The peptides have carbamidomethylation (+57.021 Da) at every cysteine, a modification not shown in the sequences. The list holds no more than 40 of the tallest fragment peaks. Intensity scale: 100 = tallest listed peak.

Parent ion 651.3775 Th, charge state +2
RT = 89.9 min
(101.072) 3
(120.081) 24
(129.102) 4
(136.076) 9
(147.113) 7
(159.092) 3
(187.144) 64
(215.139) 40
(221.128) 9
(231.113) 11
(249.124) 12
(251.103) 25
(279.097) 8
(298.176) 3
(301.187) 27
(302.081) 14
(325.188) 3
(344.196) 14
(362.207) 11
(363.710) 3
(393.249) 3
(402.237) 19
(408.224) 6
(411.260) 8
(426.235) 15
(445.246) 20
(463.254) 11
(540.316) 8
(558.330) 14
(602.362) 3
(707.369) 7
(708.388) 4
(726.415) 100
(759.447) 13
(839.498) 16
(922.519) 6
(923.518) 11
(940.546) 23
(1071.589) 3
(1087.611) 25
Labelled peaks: 120.08 immonium F; 129.10 y1-H2O; 147.11 y1; 187.14 a2; 215.14 b2; 221.13 int(FT-CO); 231.11 int(FT-H2O); 249.12 int(FT); 298.18 int(VTP); 301.19 y3; 325.19 int(PAGV); 344.20 b3-H2O; 362.21 b3; 363.71 y8²⁺; 402.24 y4; 426.24 int(PAGVT); 445.25 b4-H2O; 463.25 b4; 540.32 y6-H2O; 558.33 y6; 726.42 y8; 839.50 y9; 923.52 y10-NH3; 940.55 y10; 1087.61 y11
Proposed peptide: TLFTLPAGVTPGK 99%
PTMs: none; Precursor mass error: +1.0 ppm; Cleavages seen: 8 of 12; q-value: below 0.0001; Protein match: CBS domain-containing protein (BSQ49_02560, A0A3Q8CX49); Neutral mass: 1300.740 Da; Order not fixed by the main ion series: T1-L2, P6-A7, G8-V9, P11-G12

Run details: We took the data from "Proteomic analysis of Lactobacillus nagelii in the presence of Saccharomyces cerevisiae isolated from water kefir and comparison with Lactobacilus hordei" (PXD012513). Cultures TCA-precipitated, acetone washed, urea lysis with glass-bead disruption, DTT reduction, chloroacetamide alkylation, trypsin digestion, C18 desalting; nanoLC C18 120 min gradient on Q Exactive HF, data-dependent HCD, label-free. Recorded for this sample: organism: Liquorilactobacillus hordei; strain: TMW 1.1822; material: whole culture cells; treatment: none (single culture); time: 10 hour; medium: water kefir medium. Peptides were produced with trypsin as the protease. Fragment spectra were generated by HCD and measured on Q Exactive HF.